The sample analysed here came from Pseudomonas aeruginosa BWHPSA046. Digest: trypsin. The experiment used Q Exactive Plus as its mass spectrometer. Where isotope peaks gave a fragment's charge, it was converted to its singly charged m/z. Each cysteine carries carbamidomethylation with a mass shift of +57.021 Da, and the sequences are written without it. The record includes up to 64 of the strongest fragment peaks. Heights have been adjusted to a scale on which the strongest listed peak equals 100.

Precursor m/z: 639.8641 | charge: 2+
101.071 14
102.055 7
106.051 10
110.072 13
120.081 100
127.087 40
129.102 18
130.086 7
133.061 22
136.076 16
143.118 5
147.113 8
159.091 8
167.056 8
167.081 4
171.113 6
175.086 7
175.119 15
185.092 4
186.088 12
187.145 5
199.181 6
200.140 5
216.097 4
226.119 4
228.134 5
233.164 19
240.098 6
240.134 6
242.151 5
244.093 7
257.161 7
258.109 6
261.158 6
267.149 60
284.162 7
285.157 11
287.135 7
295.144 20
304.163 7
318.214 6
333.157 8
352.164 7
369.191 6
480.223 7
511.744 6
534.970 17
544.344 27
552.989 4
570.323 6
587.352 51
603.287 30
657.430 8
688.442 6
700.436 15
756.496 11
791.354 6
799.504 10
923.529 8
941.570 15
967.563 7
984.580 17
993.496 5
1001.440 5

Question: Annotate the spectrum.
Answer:
m/z 147.11: y1+
m/z 318.21: y2+
m/z 587.35: y5+
m/z 700.44: y6+
m/z 799.50: y7+
m/z 984.58: y9+
m/z 295.14: b2+
m/z 352.16: b3+
m/z 480.22: b4+
m/z 129.10: y1-H2O+
m/z 130.09: y1-NH3+
m/z 570.32: y5-NH3+
m/z 967.56: y9-NH3+
m/z 267.15: a2+
m/z 285.16: internal GQV
m/z 333.16: internal FGQ
m/z 101.07: immonium Q
m/z 120.08: immonium F

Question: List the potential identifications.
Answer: FFGQVLPTAK(+43.01)K (90%)

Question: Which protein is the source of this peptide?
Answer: 3-hydroxydecanoyl-[acyl-carrier-protein] dehydratase (fabA, O33877), residues 113 to 123.

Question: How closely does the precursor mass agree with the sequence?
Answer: Against the calculated m/z of 639.8639, the error is +0.3 ppm.

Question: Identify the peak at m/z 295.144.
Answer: The peak at m/z 295.144 is b2+: the first 2 residues (FF), charge 1+.